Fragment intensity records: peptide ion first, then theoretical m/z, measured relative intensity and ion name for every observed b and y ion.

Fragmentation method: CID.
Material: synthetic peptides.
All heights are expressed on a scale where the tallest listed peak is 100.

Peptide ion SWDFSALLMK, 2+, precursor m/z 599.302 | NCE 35
274.119 35 b2
278.153 5 y2
389.146 17 b3
391.237 9 y3
504.321 7 y4
536.214 8 b4
555.786 4 y9++
575.359 9 y5
623.246 3 b5
662.391 19 y6
694.283 3 b6
807.367 4 b7
809.459 27 y7
920.451 5 b8
924.486 100 y8
1051.492 4 b9

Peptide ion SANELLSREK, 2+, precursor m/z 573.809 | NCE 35
273.119 6 b3
276.155 6 y2
373.232 3 y6++
402.162 24 b4
432.257 16 y3
437.753 7 y7++
494.775 78 y8++
500.757 3 b9++
515.246 16 b5
519.289 85 y4
530.293 10 y9++
628.330 8 b6
632.373 100 y5
715.362 2 b7
745.457 66 y6
871.463 23 b8
874.499 21 y7
988.542 12 y8
1000.506 32 b9

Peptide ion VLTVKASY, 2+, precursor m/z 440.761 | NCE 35
182.081 5 y1
213.160 33 b2
269.113 2 y2
314.207 5 b3
334.684 2 y6++
340.150 2 y3
413.276 2 b4
468.245 4 y4
567.314 9 y5
668.361 100 y6
699.440 5 b7
781.445 3 y7

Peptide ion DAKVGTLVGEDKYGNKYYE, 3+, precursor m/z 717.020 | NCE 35
311.124 9 y2
315.166 6 b3
343.198 2 b7++
358.666 1 y5++
392.732 1 b8++
414.235 21 b4
421.243 2 b9++
468.709 3 y7++
471.256 5 b5
474.187 3 y3
485.764 1 b10++
532.756 14 y8++
543.277 2 b11++
572.304 4 b6
590.269 12 y9++
602.282 8 y4
607.325 8 b12++
654.791 60 y10++
683.302 13 y11++
685.388 13 b7
688.856 10 b13++
732.836 7 y12++
773.346 13 y6
774.389 11 b15++
784.456 11 b8
789.378 11 y13++
838.436 19 b16++
839.902 8 y14++
841.478 4 b9
868.412 97 y15++
917.947 100 y16++
919.968 26 b17++
936.410 18 y7
970.520 6 b10
981.994 11 y17++
1001.499 14 b18++
1017.513 2 y18++
1064.505 3 y8
1085.547 7 b11
1179.532 2 y9
1213.642 2 b12
1365.596 3 y11

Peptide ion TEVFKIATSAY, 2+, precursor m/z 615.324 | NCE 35
182.081 25 y1
231.098 47 b2
253.118 16 y2
330.166 38 b3
340.150 16 y3
377.211 9 y7++
395.229 6 b7++
441.198 44 y4
450.745 16 y8++
477.234 19 b4
489.269 9 b9++
500.279 25 y9++
512.235 16 y5
524.787 100 b10++
564.800 6 y10++
605.329 50 b5
625.319 9 y6
718.413 19 b6
753.414 28 y7
789.451 69 b7
890.498 28 b8
900.483 59 y8
977.530 16 b9
999.551 72 y9
1048.567 69 b10